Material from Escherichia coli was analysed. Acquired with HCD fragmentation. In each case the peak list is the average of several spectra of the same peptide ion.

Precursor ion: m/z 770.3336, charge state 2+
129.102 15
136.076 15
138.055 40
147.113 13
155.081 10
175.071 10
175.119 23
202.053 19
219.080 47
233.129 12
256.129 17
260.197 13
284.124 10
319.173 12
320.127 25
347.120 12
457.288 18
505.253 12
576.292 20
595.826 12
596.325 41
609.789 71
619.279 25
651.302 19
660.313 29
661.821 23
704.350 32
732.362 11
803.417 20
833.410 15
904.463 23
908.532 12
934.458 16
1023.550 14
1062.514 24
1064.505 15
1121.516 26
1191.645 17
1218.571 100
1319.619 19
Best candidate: AM[+15.9949]TPGC[+58.0055]TVQAC[+58.0055]GLR (prob. 0.60); or none of these (prob. 0.40)
Assigned peaks: 155.081 [b2-CH4SO], 175.119 [y1], 219.080 [b2], 256.129 [b3-CH4SO], 320.127 [b3]